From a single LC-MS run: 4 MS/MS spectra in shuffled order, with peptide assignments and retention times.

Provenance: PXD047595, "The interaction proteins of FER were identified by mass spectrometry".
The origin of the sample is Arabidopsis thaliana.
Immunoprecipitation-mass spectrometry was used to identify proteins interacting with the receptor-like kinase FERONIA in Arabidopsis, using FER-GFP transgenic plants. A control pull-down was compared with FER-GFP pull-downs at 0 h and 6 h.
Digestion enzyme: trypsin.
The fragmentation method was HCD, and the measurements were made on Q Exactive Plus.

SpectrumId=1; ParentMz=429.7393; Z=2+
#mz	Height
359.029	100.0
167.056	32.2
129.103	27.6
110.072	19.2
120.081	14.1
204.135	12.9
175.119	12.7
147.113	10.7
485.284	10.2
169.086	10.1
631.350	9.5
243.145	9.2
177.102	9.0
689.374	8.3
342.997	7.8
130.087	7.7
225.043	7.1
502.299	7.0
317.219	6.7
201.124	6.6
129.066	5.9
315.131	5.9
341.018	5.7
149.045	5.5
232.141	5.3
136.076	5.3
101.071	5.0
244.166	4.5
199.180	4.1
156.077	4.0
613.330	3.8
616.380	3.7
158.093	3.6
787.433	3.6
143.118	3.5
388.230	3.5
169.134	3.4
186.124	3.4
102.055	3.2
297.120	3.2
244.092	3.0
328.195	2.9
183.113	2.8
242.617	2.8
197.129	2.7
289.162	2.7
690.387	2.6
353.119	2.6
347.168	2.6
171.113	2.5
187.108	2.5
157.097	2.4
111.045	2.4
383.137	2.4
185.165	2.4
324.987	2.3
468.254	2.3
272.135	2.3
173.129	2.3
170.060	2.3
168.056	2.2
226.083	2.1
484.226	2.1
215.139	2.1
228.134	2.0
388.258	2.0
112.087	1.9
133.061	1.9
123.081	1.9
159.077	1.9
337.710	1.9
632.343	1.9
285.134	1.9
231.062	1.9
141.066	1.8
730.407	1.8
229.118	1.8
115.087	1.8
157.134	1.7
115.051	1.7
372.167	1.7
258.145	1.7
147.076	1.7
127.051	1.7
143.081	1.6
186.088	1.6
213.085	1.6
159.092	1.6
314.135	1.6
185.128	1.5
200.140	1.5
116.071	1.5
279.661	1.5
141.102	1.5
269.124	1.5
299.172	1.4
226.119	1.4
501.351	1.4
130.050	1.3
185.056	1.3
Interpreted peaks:
y1	147.11
y2	204.14
y3	317.22
y4	388.26
y5	502.30
y7	730.41
y8	787.43
b2	129.07
b3	228.13
y1-H2O	129.10
y1-NH3	130.09
y2-H2O	186.12
y2-NH3	187.11
y6-H2O	613.33
a2	101.07
a3	200.14
E immonium	102.06
Suggested sequence: AGVENALGK
Match confidence: 99%
Other candidates: none in contention
Eluted at 38.1 min

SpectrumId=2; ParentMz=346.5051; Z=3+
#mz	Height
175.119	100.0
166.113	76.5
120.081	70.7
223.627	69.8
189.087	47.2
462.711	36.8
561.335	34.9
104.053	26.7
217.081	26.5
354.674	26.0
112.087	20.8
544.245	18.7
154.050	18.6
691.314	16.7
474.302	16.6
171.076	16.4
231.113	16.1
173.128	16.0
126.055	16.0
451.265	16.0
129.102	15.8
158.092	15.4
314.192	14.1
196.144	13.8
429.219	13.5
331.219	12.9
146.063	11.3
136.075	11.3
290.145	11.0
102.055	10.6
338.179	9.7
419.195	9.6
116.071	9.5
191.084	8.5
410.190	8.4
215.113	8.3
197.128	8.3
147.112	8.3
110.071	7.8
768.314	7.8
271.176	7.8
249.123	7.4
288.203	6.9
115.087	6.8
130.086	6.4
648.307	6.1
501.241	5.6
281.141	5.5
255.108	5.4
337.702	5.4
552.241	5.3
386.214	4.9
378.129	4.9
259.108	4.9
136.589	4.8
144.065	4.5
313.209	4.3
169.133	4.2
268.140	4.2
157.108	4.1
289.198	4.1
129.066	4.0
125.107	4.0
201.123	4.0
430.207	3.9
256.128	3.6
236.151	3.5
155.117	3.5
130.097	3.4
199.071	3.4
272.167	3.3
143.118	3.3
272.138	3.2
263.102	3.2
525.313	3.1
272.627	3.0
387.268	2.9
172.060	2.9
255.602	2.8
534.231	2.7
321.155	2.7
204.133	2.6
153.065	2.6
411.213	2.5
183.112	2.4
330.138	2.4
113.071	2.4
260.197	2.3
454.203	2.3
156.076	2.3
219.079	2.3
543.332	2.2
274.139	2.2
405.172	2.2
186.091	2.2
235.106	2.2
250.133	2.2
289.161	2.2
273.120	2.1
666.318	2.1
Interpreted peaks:
y1	175.12
y2	331.22
y2^2	166.11
y3^2	223.63
y4^2	281.14
y5^2	354.67
y6^2	419.20
y7^2	462.71
b2	201.12
y1-H2O	157.11
y1-NH3	158.09
y2-H2O	313.21
y2-NH3	314.19
y3-NH3	429.22
y3-NH3^2	215.11
y4-NH3	544.25
y4-H2O^2	272.14
y4-NH3^2	272.63
y5-NH3	691.31
y6-H2O^2	410.19
b2-H2O	183.11
a2	173.13
internal SE-CO	189.09
internal SE-H2O	199.07
internal SE	217.08
internal FD-CO	235.11
internal FD	263.10
internal FDD	378.13
internal FDDR	534.23
E immonium	102.06
R-NH3 immonium	112.09
F immonium	120.08
Suggested sequence: LSEFDDRR
Match confidence: 99%
Other candidates: none in contention
Eluted at 37.4 min

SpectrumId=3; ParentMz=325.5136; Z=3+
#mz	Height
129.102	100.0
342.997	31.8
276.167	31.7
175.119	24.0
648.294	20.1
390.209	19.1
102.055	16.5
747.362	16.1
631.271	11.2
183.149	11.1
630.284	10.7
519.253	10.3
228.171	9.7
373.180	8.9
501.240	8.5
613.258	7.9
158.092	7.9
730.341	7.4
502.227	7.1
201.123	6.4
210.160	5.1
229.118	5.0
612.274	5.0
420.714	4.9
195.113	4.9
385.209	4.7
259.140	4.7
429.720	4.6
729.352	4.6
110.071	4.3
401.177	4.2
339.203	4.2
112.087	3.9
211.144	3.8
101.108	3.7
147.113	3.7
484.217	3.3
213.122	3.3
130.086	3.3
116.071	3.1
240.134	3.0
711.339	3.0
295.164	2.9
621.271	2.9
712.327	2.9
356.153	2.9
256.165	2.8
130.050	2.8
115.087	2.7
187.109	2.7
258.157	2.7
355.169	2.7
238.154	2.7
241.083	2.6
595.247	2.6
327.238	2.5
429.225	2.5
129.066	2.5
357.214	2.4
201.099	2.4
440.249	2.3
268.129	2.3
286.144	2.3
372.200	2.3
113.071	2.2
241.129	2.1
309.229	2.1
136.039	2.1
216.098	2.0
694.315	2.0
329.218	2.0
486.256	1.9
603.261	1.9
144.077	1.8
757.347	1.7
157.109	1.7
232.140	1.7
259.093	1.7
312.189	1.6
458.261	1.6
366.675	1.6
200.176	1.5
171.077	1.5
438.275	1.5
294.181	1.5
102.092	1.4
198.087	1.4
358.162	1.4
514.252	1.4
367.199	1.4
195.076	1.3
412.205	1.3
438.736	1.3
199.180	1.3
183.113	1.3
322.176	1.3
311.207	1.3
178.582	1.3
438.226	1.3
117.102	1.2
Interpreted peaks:
y1	175.12
y2	276.17
y3	390.21
y4	519.25
y5	648.29
y6	747.36
b2	228.17
b3	327.24
y1-H2O	157.11
y1-NH3	158.09
y2-H2O	258.16
y2-NH3	259.14
y3-H2O	372.20
y3-NH3	373.18
y4-H2O	501.24
y4-NH3	502.23
y5-H2O	630.28
y5-NH3	631.27
y6-H2O	729.35
y6-NH3	730.34
y7-H2O^2	429.23
y7-NH3^2	429.72
b2-H2O	210.16
b2-NH3	211.14
b3-H2O	309.23
b4-H2O	438.28
a2	200.18
internal NT-H2O	198.09
internal VE-CO	201.12
internal NT	216.10
internal VE	229.12
internal EE-H2O	241.08
internal EE	259.09
internal KVE-H2O	339.20
internal KVE	357.21
internal VEE	358.16
internal KVEE	486.26
K immonium	101.11
E immonium	102.06
R-NH3 immonium	112.09
Suggested sequence: VKVEENTR
Match confidence: 99%
Other candidates: none in contention
Eluted at 23.0 min

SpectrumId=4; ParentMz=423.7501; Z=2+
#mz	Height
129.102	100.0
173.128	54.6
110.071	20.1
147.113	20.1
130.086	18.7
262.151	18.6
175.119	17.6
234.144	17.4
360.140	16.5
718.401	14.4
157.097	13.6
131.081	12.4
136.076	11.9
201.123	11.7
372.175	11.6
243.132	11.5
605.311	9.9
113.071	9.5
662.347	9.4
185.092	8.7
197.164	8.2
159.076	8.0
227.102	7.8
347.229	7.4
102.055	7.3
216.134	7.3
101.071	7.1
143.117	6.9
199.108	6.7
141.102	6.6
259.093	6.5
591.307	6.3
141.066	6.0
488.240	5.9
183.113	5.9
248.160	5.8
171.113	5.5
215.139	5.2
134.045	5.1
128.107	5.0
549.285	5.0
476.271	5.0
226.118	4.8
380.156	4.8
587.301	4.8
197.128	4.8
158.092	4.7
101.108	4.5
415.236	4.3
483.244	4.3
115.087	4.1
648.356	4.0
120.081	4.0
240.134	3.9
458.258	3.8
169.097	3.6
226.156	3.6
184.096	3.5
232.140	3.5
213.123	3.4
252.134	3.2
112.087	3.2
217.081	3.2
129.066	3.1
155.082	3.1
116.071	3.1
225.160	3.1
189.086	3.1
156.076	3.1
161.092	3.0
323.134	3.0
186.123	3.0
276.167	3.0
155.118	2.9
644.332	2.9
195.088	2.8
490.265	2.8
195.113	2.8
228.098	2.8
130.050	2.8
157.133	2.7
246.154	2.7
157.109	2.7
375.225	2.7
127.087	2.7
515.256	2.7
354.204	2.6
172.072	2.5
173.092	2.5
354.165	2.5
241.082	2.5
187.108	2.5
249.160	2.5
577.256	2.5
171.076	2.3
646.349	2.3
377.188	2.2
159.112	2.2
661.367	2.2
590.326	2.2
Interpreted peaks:
y1	147.11
y2	234.14
y3	347.23
y4	476.27
y5	605.31
y6	718.40
y1-H2O	129.10
y1-NH3	130.09
y2-H2O	216.13
y4-H2O	458.26
y5-H2O	587.30
b2-NH3	225.16
b3-NH3	354.20
b4-NH3	483.24
a1	101.11
precursor-NH3^2	415.24
E immonium	102.06
Suggested sequence: KIEELSK
Match confidence: 90%
Other candidates: none in contention
Eluted at 28.8 min